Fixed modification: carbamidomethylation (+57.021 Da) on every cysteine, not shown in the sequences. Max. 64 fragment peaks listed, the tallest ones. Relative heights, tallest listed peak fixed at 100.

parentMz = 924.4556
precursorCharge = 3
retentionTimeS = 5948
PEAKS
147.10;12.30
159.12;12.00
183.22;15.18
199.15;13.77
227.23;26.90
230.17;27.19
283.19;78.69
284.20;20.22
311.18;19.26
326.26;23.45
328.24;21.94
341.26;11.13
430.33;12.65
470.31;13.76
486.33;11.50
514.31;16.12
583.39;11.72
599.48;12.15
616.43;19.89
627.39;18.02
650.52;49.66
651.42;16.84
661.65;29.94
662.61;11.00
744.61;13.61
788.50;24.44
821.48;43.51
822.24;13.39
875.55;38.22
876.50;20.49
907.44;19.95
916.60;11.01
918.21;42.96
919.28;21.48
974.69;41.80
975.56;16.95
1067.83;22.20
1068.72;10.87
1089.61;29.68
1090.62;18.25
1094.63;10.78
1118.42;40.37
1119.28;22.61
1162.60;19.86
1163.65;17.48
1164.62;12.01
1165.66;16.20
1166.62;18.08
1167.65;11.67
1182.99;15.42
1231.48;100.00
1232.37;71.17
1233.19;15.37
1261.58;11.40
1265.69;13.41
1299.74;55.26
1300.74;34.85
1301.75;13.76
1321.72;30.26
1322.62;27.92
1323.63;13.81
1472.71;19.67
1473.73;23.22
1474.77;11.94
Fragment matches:
m/z 147.10: y1
m/z 430.33: y4
m/z 616.43: y6
m/z 788.50: y8
m/z 875.55: y9
m/z 1089.61: y11
m/z 1299.74: y13
m/z 650.52: y13^2+
m/z 918.21: y17^2+
m/z 1067.83: y19^2+
m/z 1118.42: y20^2+
m/z 1182.99: y21^2+
m/z 1231.48: y22^2+
m/z 311.18: b2
m/z 1472.71: b11
m/z 1162.60: b20-H2O^2+
m/z 283.19: a2
m/z 974.69: y18^2+ or y10
m/z 159.12: immonium W
m/z 876.50: y9 isotope
m/z 1090.62: y11 isotope
m/z 1300.74: y13 isotope
Putative peptide: YFPETWIWDLVPLDVSGDGELAVK with a sodium ion in place of a proton (+21.982 Da) (unlocalised) [fairly high]
Observed mass: 2770.345 Da

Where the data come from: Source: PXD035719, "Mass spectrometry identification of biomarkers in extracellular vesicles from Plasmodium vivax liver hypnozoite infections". Experimental condition: material: plasma extracellular vesicles. The proteins were cleaved with trypsin. Mass spectrometer Orbitrap Fusion Lumos, fragmentation HCD. Low-resolution MS/MS; allow 0.5 m/z on fragment masses.